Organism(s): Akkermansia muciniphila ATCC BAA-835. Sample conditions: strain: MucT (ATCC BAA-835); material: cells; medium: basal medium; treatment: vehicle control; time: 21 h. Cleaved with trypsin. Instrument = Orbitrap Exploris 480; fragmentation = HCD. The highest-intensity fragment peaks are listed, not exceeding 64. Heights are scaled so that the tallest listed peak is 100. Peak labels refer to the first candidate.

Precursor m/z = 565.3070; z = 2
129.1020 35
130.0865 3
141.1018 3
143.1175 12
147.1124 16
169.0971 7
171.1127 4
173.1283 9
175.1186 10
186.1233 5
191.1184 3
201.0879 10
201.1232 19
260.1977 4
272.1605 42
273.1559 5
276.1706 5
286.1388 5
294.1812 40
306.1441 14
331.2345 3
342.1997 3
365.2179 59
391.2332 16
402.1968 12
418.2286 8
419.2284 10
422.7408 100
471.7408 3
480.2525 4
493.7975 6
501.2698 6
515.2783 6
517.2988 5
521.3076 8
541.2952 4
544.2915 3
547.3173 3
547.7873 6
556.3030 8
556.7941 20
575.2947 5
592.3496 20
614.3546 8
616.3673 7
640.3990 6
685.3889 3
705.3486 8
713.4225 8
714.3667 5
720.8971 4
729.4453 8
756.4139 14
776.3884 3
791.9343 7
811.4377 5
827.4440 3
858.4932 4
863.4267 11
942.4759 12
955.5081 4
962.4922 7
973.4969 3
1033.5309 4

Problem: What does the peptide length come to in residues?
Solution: It contains 10 residues.

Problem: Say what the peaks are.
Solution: 422.74 is y7 2+ | 556.79 is parent-NH3 2+ | 143.12 is a2 | 942.48 is y8-NH3 | 175.12 is y1 | 556.30 is parent-H2O 2+ | 575.29 is y5 | 811.44 is b7 | 714.37 is y6-NH3 | 286.14 is b3 | 480.25 is y8 2+ | 955.51 is b9 | 171.11 is b2 | 342.20 is b6 2+ | 471.74 is y8-NH3 2+ | 827.44 is y7-NH3

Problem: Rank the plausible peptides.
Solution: GIDLRQQGSR (secure, 99%)
Probably co-isolated: SGKEIVVKAEA [z=2] - 273.16 is b3 | 402.20 is b4 | 418.23 is y4 | 515.28 is b5 | 517.30 is y5 | 614.35 is b6 | 616.37 is y6 | 713.42 is b7 | 729.45 is y7 | 858.49 is y8